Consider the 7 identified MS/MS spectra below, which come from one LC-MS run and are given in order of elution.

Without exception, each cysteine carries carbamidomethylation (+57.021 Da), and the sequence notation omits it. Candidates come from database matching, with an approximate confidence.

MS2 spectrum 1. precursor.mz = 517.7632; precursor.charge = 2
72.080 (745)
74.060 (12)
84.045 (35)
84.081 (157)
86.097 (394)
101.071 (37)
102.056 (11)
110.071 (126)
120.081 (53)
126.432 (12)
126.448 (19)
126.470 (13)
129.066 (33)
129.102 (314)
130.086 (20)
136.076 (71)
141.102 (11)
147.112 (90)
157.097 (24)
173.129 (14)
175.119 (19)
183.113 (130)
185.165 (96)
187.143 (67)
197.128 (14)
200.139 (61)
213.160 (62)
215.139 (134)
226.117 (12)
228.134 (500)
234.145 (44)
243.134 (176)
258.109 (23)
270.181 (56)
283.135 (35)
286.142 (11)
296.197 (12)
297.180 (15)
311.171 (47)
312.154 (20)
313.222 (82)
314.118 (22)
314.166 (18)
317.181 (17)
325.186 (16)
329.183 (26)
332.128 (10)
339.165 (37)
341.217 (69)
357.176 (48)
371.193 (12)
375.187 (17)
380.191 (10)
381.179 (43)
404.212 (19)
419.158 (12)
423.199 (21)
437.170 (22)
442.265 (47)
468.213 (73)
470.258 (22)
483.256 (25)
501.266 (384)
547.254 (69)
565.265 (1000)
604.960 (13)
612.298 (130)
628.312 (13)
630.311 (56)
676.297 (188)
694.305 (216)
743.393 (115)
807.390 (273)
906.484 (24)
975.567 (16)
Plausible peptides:
  AGVLEPSM(ox)SK (very strong)
Molecular formula: C43H75N11O16S
Error: +0.4 ppm
Matched intensity: 83%
Labelled peaks:
72.080 imm V
84.045 imm E-H2O
84.081 imm K-NH3
86.097 imm L/I
101.071 a2
102.056 imm E
129.066 b2
129.102 y1-H2O
130.086 y1-NH3
147.112 y1
157.097 int(GV)
185.165 int(VL-CO)
200.139 a3
213.160 int(VL)
215.139 int(LE-CO)
228.134 b3
234.145 y2
243.134 int(LE)
270.181 int(GVL)
283.135 y5^2
313.222 a4
314.118 int(PSM(ox)-H2O)
317.181 y3-CH4SO
332.128 int(PSM(ox))
341.217 b4
381.179 y3
404.212 y4-CH4SO
419.158 int(PSM(ox)S)
442.265 a5
468.213 y4
470.258 b5
501.266 y5-CH4SO
547.254 y5-H2O
565.265 y5
630.311 y6-CH4SO
676.297 y6-H2O
694.305 y6
743.393 y7-CH4SO
807.390 y7

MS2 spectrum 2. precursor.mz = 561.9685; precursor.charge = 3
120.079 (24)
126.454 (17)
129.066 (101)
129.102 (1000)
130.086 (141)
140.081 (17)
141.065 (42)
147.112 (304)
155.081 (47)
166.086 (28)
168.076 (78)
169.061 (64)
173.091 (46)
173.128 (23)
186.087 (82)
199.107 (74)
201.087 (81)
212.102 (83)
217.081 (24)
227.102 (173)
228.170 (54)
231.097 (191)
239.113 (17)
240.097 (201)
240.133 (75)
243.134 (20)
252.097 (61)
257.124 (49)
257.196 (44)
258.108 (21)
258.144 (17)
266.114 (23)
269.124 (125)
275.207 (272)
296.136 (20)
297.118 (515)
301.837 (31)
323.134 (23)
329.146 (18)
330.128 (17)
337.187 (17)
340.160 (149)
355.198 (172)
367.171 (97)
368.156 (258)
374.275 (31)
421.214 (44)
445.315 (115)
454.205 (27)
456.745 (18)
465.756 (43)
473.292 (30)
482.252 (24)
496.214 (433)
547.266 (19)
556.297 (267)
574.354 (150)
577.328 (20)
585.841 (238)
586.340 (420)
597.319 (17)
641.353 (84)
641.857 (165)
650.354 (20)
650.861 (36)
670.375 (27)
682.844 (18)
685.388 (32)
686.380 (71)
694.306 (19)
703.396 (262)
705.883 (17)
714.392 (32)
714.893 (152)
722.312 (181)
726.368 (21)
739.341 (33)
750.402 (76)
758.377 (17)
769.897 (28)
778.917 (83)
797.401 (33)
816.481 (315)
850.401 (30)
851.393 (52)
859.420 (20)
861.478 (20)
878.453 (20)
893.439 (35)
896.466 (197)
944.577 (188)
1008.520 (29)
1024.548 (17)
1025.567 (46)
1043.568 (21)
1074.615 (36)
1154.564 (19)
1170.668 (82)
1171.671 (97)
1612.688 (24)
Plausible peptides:
  QGAGAEPEKLEEAVKK (very strong)
Molecular formula: C72H122N20O26
Error: -0.1 ppm
Matched intensity: 71%
Labelled peaks:
129.066 int(GA)
129.102 y1-H2O
130.086 y1-NH3
147.112 y1
168.076 b2-H2O
169.061 b2-NH3
173.091 int(AE-CO)
186.087 b2
199.107 int(EP-CO)
201.087 int(AE)
227.102 int(EP)
228.170 int(VK)
239.113 b3-H2O
240.097 b3-NH3
240.133 int(EK-H2O)
243.134 int(LE)
257.124 b3
257.196 y2-H2O
258.108 int(GAE)
258.144 int(EK)
275.207 y2
296.136 b4-H2O
297.118 b4-NH3
329.146 int(AGAE)
330.128 int(EEA)
337.187 int(PEK-H2O)
355.198 int(PEK)
367.171 b5-H2O
368.156 b5-NH3
374.275 y3
445.315 y4
482.252 b10-H2O^2
496.214 b6-H2O
547.266 b11-NH3^2
556.297 precursor-NH3^3
574.354 y5
577.328 y10-NH3^2
585.841 y10^2
597.319 int(PEKLE)
641.353 y11-H2O^2
650.354 y11^2
685.388 y6-H2O
703.396 y6
714.392 y13^2
722.312 b8-H2O
726.368 int(PEKLEE)
816.481 y7
850.401 b9-H2O
851.393 b9-NH3
944.577 y8
1170.668 y10
1171.671 y10 M+1

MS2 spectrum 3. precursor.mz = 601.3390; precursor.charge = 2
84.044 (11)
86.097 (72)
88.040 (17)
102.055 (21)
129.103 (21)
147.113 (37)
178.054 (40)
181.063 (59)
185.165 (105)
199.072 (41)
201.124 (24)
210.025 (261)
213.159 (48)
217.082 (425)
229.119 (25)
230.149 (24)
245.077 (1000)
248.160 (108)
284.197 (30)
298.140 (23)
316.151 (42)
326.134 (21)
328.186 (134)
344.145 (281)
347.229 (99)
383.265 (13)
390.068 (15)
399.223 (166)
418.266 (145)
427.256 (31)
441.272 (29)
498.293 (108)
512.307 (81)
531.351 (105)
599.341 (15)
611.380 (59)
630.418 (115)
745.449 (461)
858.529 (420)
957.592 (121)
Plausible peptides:
  DEVIDVIAVTK (very strong)
Molecular formula: C53H92N12O19
Error: +2.7 ppm
Matched intensity: 86%
Labelled peaks:
84.044 imm E-H2O
86.097 imm L/I
88.040 a1
102.055 imm E
129.103 y1-H2O
147.113 y1
185.165 int(VI-CO)
201.124 int(VT)
213.159 int(VI)
217.082 a2
229.119 int(EV)
230.149 y2-H2O
245.077 b2
248.160 y2
284.197 int(VIA)
316.151 a3
326.134 b3-H2O
328.186 int(VID)
344.145 b3
347.229 y3
383.265 int(VIAV)
399.223 int(DVIA)
418.266 y4
427.256 int(VIDV)
441.272 int(IDVI)
531.351 y5
630.418 y6
745.449 y7
858.529 y8
957.592 y9

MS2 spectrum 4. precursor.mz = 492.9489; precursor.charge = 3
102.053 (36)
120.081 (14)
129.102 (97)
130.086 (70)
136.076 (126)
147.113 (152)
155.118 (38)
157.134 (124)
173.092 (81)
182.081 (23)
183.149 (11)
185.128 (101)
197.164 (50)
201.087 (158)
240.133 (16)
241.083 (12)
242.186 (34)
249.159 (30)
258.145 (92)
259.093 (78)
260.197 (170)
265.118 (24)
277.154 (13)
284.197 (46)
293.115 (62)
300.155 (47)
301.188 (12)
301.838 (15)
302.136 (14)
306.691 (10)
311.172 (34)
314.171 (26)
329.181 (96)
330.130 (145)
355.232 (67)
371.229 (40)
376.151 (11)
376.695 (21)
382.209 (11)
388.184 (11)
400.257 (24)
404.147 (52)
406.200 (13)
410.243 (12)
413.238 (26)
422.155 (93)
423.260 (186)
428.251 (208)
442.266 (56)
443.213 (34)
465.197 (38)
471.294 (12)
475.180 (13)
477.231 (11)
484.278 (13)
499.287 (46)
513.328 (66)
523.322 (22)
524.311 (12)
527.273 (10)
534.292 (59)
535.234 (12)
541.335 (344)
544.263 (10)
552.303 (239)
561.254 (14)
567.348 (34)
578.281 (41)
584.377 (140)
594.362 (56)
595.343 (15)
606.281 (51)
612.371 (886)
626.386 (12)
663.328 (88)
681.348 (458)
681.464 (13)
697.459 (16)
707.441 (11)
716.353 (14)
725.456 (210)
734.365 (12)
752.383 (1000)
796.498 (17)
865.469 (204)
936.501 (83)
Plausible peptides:
  KEAVLALAEEYLK (very strong)
Molecular formula: C68H113N15O21
Error: +0.9 ppm
Matched intensity: 89%
Labelled peaks:
129.102 y1-H2O
130.086 y1-NH3
136.076 imm Y
147.113 y1
157.134 int(LA-CO)
173.092 int(EA-CO)
185.128 int(LA)
201.087 int(EA)
240.133 b2-H2O
241.083 int(EE-H2O)
242.186 y2-H2O
249.159 int(YL-CO)
258.145 b2
259.093 int(EE)
260.197 y2
265.118 int(EY-CO)
277.154 int(YL)
284.197 int(AVL)
293.115 int(EY)
300.155 int(EAV)
301.188 a3
306.691 b6^2
311.172 b3-H2O
314.171 int(LAE)
329.181 b3
330.130 int(AEE)
355.232 int(AVLA)
376.695 y6^2
388.184 int(EYL-H2O)
400.257 a4
404.147 int(EEY-H2O)
406.200 int(EYL)
410.243 b4-H2O
413.238 int(EAVL)
422.155 int(EEY)
423.260 y3
428.251 b4
443.213 int(LAEE)
523.322 b5-H2O
524.311 b5-NH3
534.292 y4-H2O
541.335 b5
552.303 y4
584.377 a6
594.362 b6-H2O
595.343 b6-NH3
612.371 b6
681.348 y5
697.459 a7
707.441 b7-H2O
725.456 b7
734.365 y6-H2O
752.383 y6
796.498 b8
865.469 y7
936.501 y8

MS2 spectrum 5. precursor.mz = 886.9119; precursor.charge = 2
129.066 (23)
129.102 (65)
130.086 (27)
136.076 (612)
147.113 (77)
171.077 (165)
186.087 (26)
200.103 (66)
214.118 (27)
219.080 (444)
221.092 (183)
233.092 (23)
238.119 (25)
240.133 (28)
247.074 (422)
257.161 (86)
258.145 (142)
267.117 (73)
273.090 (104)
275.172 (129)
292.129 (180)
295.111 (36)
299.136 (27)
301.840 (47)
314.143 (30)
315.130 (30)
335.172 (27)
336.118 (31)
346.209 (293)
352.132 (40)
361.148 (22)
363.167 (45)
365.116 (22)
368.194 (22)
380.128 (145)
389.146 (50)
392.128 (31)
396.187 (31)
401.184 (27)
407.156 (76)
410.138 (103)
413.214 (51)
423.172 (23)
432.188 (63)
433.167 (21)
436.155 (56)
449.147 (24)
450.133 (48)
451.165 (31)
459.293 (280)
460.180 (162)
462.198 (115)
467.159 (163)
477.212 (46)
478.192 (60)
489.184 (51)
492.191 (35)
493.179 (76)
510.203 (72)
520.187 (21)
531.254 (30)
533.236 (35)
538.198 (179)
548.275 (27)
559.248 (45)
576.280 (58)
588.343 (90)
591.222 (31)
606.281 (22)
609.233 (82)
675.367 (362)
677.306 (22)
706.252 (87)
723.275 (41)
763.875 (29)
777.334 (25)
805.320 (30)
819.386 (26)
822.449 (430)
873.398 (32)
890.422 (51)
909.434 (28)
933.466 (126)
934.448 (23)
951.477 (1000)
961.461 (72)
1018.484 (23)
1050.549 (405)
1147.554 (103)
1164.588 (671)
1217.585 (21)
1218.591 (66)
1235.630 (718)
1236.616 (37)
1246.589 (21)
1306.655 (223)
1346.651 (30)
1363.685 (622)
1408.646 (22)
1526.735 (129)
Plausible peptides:
  DMYGAANVEFSELAQK (very strong)
Molecular formula: C77H117N19O27S
Error: +0.3 ppm
Matched intensity: 75%
Labelled peaks:
129.066 int(GA)
129.102 y1-H2O
130.086 y1-NH3
136.076 imm Y
147.113 y1
186.087 int(AN)
200.103 int(AQ)
214.118 int(NV)
219.080 a2
221.092 int(YG)
247.074 b2
257.161 y2-H2O
258.145 y2-NH3
267.117 int(MY-CO)
275.172 y2
292.129 int(YGA)
295.111 int(MY)
314.143 int(GAAN)
346.209 y3
352.132 int(MYG)
363.167 int(YGAA)
392.128 b3-H2O
410.138 b3
423.172 int(MYGA)
449.147 b4-H2O
459.293 y4
467.159 b4
510.203 a5
520.187 b5-H2O
538.198 b5
591.222 b6-H2O
609.233 b6
675.367 y6
706.252 b7-NH3
723.275 b7
763.875 y14^2
805.320 b8-NH3
933.466 y8-H2O
934.448 y8-NH3
951.477 y8
1050.549 y9
1147.554 y10-NH3
1164.588 y10
1218.591 y11-NH3
1235.630 y11
1306.655 y12
1346.651 y13-NH3
1363.685 y13
1526.735 y14

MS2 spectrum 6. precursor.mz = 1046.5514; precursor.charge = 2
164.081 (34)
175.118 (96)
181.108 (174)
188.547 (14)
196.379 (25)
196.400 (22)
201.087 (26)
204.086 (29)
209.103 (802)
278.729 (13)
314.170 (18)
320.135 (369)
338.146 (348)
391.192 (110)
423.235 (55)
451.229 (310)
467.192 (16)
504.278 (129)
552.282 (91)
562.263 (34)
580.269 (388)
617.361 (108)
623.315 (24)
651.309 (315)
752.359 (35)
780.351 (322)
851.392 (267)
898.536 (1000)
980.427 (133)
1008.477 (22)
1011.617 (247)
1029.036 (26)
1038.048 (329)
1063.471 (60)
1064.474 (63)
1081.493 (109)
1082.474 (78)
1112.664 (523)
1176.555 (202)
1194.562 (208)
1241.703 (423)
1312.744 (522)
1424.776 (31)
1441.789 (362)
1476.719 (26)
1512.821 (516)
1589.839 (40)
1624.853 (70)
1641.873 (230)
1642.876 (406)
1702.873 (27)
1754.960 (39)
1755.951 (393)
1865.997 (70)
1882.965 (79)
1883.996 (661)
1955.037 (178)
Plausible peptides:
  HAELEAEAETLPALLLSER (very strong)
Molecular formula: C91H150N24O32
Error: +1.6 ppm
Matched intensity: 88%
Labelled peaks:
175.118 y1
181.108 a2
201.087 int(AE)
209.103 b2
314.170 int(AEL)
320.135 b3-H2O
338.146 b3
391.192 y3
423.235 a4
451.229 b4
504.278 y4
562.263 b5-H2O
580.269 b5
617.361 y5
623.315 a6
651.309 b6
752.359 a7
780.351 b7
851.392 b8
898.536 y8
980.427 b9
1011.617 y9
1063.471 b10-H2O
1064.474 b10-H2O M+1
1112.664 y10
1176.555 b11-H2O
1194.562 b11
1241.703 y11
1312.744 y12
1441.789 y13
1512.821 y14
1624.853 y15-NH3
1641.873 y15
1642.876 y15 M+1
1754.960 y16
1865.997 y17-H2O
1883.996 y17
1955.037 y18

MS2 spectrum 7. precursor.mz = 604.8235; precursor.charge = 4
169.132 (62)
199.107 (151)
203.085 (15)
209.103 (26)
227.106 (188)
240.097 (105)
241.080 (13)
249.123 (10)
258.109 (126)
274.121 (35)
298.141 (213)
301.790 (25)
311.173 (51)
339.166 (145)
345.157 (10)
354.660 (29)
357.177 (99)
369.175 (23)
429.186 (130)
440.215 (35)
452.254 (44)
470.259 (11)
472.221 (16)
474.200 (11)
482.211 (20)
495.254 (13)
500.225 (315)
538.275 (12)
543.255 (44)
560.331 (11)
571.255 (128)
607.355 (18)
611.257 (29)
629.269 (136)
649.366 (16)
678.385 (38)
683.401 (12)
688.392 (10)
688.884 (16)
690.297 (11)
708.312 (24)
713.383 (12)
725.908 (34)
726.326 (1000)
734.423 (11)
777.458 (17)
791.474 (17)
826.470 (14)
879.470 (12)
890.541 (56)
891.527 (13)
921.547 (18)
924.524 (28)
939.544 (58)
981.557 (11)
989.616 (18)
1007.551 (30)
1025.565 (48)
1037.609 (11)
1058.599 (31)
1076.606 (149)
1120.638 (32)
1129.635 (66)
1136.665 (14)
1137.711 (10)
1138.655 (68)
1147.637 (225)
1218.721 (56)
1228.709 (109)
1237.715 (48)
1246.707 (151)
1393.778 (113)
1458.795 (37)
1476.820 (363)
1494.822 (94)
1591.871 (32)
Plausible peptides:
  EQVIKDLLHAVFTPVPEAMAAH (very strong)
Molecular formula: C110H174N28O31S
Error: +1.2 ppm
Matched intensity: 79%
Labelled peaks:
199.107 int(TP)
203.085 int(AM)
209.103 y2-H2O
240.097 b2-H2O
241.080 b2-NH3
249.123 int(FT)
258.109 b2
274.121 int(AMA)
298.141 int(PEA)
339.166 b3-H2O
345.157 int(AMAA)
354.660 y7-H2O^2
357.177 b3
429.186 y4
452.254 b4-H2O
470.259 b4
500.225 y5
571.255 int(PEAMAA)
611.257 y6-H2O
629.269 y6
688.392 b12-H2O^2
688.884 b12-NH3^2
708.312 y7-H2O
713.383 b6
726.326 y7
826.470 b7
921.547 b8-H2O
939.544 b8
1058.599 b9-H2O
1076.606 b9
1129.635 b10-H2O
1147.637 b10
1218.721 a11
1228.709 b11-H2O
1246.707 b11
1393.778 b12
1476.820 b13-H2O
1494.822 b13
1591.871 b14

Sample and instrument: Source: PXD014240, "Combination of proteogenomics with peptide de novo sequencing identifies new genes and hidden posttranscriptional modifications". Sampled organism(s): Sordaria macrospora. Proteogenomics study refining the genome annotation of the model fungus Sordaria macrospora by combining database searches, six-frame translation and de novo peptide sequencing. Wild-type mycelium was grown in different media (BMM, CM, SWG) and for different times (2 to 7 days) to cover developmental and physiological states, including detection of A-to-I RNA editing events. Sample conditions: strain: R19027 (wild type); genotype: wild type; genome: PRJNA391581; material: mycelium; time: 7 days; medium: BMM liquid medium; method: trypsin digestion, pH 8. Cleavage enzyme: trypsin.